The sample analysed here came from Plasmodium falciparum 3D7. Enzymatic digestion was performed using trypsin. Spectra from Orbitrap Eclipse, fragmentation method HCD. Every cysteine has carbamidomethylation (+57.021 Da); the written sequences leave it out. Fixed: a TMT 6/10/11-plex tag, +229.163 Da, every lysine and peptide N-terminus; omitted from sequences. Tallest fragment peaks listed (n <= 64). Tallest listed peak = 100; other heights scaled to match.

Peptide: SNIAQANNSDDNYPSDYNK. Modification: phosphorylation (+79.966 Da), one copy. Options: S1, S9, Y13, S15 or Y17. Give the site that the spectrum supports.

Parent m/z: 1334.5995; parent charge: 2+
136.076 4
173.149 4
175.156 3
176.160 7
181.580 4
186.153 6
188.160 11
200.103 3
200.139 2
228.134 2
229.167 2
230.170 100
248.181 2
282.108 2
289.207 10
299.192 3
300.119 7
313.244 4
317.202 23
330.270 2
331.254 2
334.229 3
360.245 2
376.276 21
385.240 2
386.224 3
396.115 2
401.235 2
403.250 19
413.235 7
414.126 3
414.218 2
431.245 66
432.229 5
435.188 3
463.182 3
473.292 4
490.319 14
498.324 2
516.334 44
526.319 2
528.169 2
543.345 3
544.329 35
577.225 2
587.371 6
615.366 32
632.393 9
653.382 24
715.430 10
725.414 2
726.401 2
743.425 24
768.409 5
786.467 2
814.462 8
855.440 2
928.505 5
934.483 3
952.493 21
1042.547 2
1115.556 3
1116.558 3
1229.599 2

Ion evidence (y7+ at 1115.556 and y8+ at 1229.599) fits S9, not Y13. When tested against y5+ at 855.440, y6+ at 952.493 and y7+ at 1115.556, the placement at S9 holds and the placement at S15 does not. The fragment evidence, b2+ at 431.245, b3+ at 544.329 and b4+ at 615.366, agrees with S9 but not with S1. The site of modification is S9; the peptide is SNIAQANNS[Phospho]DDNYPSDYNK.

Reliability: very high
Peak identities: 136.08: Imm-Y | 200.10: internal AQ | 200.14: internal NI-CO | 228.13: internal NI | 230.17: tag ion | 282.11: internal PSD-H2O | 289.21: a1+ | 300.12: internal PSD | 317.20: b1+ | 376.28: y1+ | 403.25: a2+ | 413.24: b2-H2O+ | 414.22: b2-NH3+ | 431.25: b2+ | 463.18: internal YPSD | 473.29: y2-NH3+ | 490.32: y2+ | 516.33: a3+ | 526.32: b3-H2O+ | 544.33: b3+ | 577.23: internal PSDYN | 587.37: a4+ | 615.37: b4+ | 653.38: y3+ | 715.43: a5+ | 725.41: b5-H2O+ | 726.40: b5-NH3+ | 743.43: b5+ | 768.41: y4+ | 786.47: a6+ | 814.46: b6+ | 855.44: y5+ | 928.51: b7+ | 934.48: y6-H2O+ | 952.49: y6+ | 1042.55: b8+ | 1115.56: y7+ | 1116.56: y7+ 13C | 1229.60: y8+